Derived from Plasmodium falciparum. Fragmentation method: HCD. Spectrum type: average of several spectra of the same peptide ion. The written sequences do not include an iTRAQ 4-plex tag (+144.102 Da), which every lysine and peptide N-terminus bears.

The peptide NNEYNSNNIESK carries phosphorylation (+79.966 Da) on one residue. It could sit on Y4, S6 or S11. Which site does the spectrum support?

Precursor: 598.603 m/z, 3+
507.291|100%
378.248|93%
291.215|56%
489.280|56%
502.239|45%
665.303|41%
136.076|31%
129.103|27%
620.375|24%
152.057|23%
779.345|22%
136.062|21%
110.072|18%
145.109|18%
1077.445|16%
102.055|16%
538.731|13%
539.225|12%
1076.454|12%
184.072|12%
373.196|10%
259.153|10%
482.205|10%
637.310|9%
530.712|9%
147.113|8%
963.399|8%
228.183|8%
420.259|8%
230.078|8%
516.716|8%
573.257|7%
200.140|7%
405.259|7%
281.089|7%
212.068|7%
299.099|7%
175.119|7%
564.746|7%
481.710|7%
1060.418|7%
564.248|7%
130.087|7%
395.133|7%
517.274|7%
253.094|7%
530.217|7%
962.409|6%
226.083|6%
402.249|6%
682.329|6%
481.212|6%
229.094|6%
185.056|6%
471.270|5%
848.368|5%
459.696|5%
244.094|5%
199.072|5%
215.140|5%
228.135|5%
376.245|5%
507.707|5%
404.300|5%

Supporting ion data: b4 at 665.303 and b5 at 779.345. Fit: S6, not Y4. The evidence from y2 at 378.248, y3 at 507.291 and y4 at 620.375 fits S6 and not S11. Localized to S6: NNEYNS(ph)NNIESK.

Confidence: firm, 99%
Ions assigned: 507.291 y3, 378.248 y2, 291.215 y1, 489.280 y3-H2O, 502.239 b3, 665.303 b4, 136.076 imm(Y), 620.375 y4, 779.345 b5, 145.109 whole tag, 1077.445 b8-H3PO4 isotope, 102.055 imm(E), 1076.454 b8-H3PO4, 373.196 b2, 259.153 b1, 637.310 a4, 200.140 int. NI-CO, 962.409 b7-H3PO4, 226.083 int. NE-H2O, 229.094 int. NN, 848.368 b6-H3PO4, 244.094 int. NE, 228.135 int. NI